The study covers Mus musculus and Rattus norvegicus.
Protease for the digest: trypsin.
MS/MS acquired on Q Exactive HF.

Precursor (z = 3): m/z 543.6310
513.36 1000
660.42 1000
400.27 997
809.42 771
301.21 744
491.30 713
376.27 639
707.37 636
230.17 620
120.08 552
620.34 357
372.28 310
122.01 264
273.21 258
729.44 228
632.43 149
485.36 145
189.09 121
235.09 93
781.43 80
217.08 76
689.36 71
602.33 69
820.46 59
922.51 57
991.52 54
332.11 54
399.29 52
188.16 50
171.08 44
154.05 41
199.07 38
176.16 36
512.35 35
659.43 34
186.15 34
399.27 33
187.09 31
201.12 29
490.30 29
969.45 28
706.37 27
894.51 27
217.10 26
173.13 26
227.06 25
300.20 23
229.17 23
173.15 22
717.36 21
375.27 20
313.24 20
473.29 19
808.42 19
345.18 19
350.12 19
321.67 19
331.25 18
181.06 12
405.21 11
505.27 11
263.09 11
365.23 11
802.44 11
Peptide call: [TMT6plex]-AVLFC[Methylthio]LSEDK[TMT6plex] (99%)
Molecular formula: C67[13C]8H123N13[15N]2O20S2
Monoisotopic mass: 1627.8719 Da
Mass error: -0.5 ppm
Intensity explained: 89%
Backbone bonds with an ion: 9 of 9
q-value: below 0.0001
Observed mass: 1627.871 Da
Order not fixed by the main ion series: none
Assigned peaks: imm F 120.08, int. LS-CO 173.13, int. SE-CO 189.09, int. SE-H2O 199.07, int. LS 201.12, int. SE 217.08, intact tag 230.17, int. C[Methylthio]L-CO 235.09, int. C[Methylthio]L 263.09, a1 273.21, b1 301.21, int. SED 332.11, y4-H2O^2+ 345.18, int. C[Methylthio]LS 350.12, a2 372.28, y1 376.27, b2 400.27, y2-H2O 473.29, a3 485.36, y2 491.30, b3 513.36, y3-H2O 602.33, y3 620.34, a4 632.43, b4 660.42, y4-H2O 689.36, y4 707.37, a5 781.43, y5-H2O 802.44, b5 809.42, y5 820.46, a6 894.51, b6 922.51, y6 969.45, b7-H2O 991.52